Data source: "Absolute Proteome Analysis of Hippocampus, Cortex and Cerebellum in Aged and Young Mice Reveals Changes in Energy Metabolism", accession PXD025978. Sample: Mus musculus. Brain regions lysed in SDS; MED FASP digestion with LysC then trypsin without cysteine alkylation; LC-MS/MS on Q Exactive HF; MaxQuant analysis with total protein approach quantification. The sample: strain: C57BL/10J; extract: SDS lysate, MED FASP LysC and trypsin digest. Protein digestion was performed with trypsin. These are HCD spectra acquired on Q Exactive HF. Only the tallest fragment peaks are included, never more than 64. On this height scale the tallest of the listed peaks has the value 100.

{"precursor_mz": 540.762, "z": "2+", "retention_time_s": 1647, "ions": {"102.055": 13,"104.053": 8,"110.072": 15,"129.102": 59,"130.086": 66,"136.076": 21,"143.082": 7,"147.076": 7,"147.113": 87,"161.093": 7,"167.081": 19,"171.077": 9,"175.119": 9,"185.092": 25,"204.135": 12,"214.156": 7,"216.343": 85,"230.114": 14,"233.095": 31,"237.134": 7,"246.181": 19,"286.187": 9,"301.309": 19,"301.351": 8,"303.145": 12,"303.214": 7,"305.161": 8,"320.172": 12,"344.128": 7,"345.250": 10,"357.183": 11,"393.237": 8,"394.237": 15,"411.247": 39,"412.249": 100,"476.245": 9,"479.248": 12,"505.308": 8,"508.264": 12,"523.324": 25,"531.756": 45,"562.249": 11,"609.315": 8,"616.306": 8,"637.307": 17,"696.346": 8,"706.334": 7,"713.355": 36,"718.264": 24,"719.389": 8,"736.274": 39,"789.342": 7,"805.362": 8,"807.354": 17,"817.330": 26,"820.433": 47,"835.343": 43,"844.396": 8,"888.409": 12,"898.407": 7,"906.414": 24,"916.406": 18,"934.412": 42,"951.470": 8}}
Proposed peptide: EMTCRDVVK
Confidence in the match: confident, 99%
Theoretical neutral mass: 1079.5104 Da
Intensity explained: 49%
Cleavages seen: 6 of 8
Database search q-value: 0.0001
Source protein: Proteasome subunit alpha type-3 (Psma3, O70435)
Location: 184-192
Species: Mus musculus
Measured neutral mass: 1079.509 Da
Order taken from the database: C4-D6
Labelled peaks: 102.055 (a1) | 104.053 (imm M) | 129.102 (y1-18) | 130.086 (y1-17) | 147.113 (y1) | 233.095 (a2) | 246.181 (y2) | 344.128 (b3-18) | 345.250 (y3) | 476.245 (y8^2+) | 531.756 (p-18^2+) | 718.264 (b6-18) | 719.389 (y6) | 736.274 (b6) | 807.354 (a7) | 817.330 (b7-18) | 820.433 (y7) | 835.343 (b7) | 906.414 (a8) | 916.406 (b8-18) | 934.412 (b8) | 951.470 (y8)
Apparently also in the isolation window: YRPGYSSSSTSAAMPHSSSAK, 4+, precursor 540.50. Ions: 320.172 (b2) | 479.248 (y5) | 616.306 (y6) | 637.307 (b5) | 713.355 (y7) | 844.396 (y8) | 898.407 (b8)